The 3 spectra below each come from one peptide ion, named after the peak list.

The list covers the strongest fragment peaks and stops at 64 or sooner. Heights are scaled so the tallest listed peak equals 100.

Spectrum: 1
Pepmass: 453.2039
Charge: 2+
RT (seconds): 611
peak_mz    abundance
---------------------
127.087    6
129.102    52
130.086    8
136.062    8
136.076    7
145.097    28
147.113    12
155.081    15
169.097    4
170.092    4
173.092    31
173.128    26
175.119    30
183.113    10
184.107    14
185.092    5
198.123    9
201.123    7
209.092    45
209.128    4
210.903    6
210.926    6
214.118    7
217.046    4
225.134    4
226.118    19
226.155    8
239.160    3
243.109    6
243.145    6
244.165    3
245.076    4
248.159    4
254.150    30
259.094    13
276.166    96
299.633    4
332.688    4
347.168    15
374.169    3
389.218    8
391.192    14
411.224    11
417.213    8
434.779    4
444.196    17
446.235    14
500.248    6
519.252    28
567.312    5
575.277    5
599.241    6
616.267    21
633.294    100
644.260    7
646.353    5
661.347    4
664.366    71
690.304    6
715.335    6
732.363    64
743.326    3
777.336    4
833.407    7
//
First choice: QSDEVGDR, 90%
Mass error: +5.1 ppm
Backbone bonds with an ion: 6 of 7
Peak annotations: y1 (175.119), p-H2O 2+ (444.196), y3 (347.168), y4 (446.235), y6 (690.304), y5 (575.277), y7 (777.336)
Apparently also in the isolation window: ATVNQDTR/2 at m/z 452.73, with b2 (173.092), y2 (276.166), y3 (391.192), y4 (519.252), y5 (633.294), y6 (732.363), y7 (833.407)

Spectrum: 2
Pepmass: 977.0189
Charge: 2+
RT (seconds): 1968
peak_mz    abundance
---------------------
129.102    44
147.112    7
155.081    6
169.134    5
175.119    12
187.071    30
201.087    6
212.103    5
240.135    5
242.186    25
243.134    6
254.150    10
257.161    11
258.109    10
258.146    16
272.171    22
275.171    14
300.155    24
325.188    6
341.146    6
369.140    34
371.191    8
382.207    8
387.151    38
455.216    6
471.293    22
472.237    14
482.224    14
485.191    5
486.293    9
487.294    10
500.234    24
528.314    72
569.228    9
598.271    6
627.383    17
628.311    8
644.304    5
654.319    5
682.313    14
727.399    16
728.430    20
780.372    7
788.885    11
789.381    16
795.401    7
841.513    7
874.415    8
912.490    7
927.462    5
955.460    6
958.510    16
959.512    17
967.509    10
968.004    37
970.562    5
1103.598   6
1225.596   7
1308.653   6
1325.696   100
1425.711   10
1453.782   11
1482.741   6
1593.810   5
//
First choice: EAGELKPEEEITVGPVQK, 99%
Mass error: +6.7 ppm
Backbone bonds with an ion: 14 of 17
Peak annotations: y12 (1325.696), y5 (528.314), y1-H2O (129.102), b4 (387.151), p-H2O 2+ (968.004), b4-H2O (369.140), int GE (187.071), int LK (242.186), b5 (500.234), int GEL (300.155), y4 (471.293), y7 (728.430), y6 (627.383), y2-NH3 (258.146), y13 2+ (727.399), y2 (275.171), b5-H2O (482.224), a5 (472.237), y13 (1453.782), y2-H2O (257.161), b3 (258.109), int VGP (254.150), b13 (1425.711), int GPVQ (382.207), int AGEL (371.191), y1 (147.112), y8 (841.513), y17 2+ (912.490), b11 (1225.596), int EL (243.134), int GP (155.081), int PEEEI (598.271), int PVQ (325.188), b14 (1482.741), b2 (201.087), y9 (970.562), int PEEE (485.191)

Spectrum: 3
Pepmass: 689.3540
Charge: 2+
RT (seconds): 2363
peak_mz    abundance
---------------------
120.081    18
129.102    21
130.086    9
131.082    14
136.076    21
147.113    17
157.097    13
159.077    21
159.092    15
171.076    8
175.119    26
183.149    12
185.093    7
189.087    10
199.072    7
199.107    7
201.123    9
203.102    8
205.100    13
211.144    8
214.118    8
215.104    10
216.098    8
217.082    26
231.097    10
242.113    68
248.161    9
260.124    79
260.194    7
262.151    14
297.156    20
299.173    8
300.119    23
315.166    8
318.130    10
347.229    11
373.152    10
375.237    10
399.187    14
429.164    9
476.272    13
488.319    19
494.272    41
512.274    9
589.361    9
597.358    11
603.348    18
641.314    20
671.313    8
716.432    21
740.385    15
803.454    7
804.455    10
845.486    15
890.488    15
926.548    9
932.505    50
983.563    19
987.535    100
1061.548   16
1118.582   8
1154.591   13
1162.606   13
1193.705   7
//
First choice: SATMPSDVLEVTK, 99%
Mass error: +5.6 ppm
Backbone bonds with an ion: 10 of 12
Peak annotations: y9 (987.535), b3 (260.124), b3-H2O (242.113), y9 2+ (494.272), int PSD (300.119), y1-H2O (129.102), b2 (159.077), int PSDVLE (641.314), y1 (147.113), y8 (890.488), a2 (131.082), int PSDV (399.187), y4 (476.272), y3 (347.229), b4-H2O (373.152), int PSDVL (512.274), y2 (248.161), y5 (589.361), y1-NH3 (130.086), y10 (1118.582), y7 (803.454)
Apparently also in the isolation window: GQPLGPAGVQVSLR/2 at m/z 689.90, with y1 (175.119), y3 (375.237), y9 (926.548), y10 (983.563), y12 (1193.705)

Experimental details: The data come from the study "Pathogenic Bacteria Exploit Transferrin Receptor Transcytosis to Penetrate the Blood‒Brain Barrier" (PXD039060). Sample: Homo sapiens. Conditions of this sample: strain: HBMEC (human brain microvascular endothelial cells). Digest: trypsin. Fragment spectra were generated by HCD and measured on Q Exactive HF.